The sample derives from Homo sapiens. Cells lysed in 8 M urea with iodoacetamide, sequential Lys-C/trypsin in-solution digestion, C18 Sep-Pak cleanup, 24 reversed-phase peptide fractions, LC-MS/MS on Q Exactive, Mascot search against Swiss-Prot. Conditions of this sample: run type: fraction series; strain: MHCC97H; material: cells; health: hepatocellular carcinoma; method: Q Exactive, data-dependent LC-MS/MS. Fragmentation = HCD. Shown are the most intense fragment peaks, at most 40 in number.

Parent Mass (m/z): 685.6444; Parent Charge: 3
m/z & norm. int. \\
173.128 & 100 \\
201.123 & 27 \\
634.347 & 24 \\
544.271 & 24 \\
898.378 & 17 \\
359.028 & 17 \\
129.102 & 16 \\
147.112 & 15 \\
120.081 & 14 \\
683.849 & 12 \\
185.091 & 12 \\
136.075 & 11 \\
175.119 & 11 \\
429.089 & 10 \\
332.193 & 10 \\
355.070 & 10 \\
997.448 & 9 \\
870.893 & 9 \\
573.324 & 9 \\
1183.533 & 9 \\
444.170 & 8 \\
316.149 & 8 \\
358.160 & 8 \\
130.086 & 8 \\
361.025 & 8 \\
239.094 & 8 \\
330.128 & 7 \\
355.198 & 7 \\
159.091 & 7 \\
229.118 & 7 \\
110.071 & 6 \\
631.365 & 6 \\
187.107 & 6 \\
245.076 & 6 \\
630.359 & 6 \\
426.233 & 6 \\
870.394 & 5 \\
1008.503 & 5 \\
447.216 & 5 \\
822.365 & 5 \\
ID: SIDPSSGDIWVGC(cam)HPN(deam)GQK [confident]
Formula: C87H131N25O31S
Calculated monoisotopic mass: 2053.9164 Da
Share of listed intensity explained: 61%
Bond coverage: 9 of 18
Species: Homo sapiens
Stretches of unproven order: S1-I2, P4-I9, G12-H14, G17-Q18
Fragment annotation: imm(H) (110.071), y_1-H2O (129.102), y_1-NH3 (130.086), y_1 (147.112), imm(W) (159.091), a_2 (173.128), int PS (185.091), b_2 (201.123), int ID (229.118), b_3 (316.149), y_3 (332.193), int PSSGD (444.170), y_4 (447.216), y_5 (544.271), y_16++ (870.394), y_16++ M+1 (870.893), y_8 (898.378), y_9 (997.448), y_10 (1183.533)